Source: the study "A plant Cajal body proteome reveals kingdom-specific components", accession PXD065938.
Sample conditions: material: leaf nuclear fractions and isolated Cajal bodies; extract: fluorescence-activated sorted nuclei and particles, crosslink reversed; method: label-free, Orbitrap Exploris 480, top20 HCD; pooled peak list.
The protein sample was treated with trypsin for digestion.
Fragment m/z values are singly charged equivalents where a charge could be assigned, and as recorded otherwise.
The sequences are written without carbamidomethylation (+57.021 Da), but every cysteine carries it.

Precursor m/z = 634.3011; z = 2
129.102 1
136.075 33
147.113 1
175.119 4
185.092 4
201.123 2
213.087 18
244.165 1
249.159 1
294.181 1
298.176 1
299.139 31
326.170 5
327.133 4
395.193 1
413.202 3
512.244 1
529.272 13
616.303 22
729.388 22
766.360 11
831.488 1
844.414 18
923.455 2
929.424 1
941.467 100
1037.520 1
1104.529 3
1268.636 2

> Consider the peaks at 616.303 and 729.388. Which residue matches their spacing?
The spacing of 113.085 matches leucine or isoleucine (L/I), whose residue mass is 113.084.

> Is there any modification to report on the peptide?
None to report.

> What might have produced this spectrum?
  YYPDISPQER (prob. 99%)

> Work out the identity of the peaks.
175.119,y1
529.272,y4
616.303,y5
729.388,y6
844.414,y7
941.467,y8
1104.529,y9
327.133,b2
512.244,y4-17
923.455,y8-18
299.139,a2
185.092,internal SP
201.123,internal IS
213.087,internal PD
298.176,internal ISP
326.170,internal PDI
413.202,internal PDIS
136.075,imm. Y

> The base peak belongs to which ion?
m/z 941.467 is labelled y8, which refers to the last 8 residues (PDISPQER), charge 1+.

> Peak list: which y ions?
y1, y4, y5, y6, y7, y8 and y9.

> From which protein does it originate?
Nuclear pore protein (LOC104242925, A0A1U7Y305, Nicotiana sylvestris), residues 736 to 745 (not unique: other genes encoding it, 4).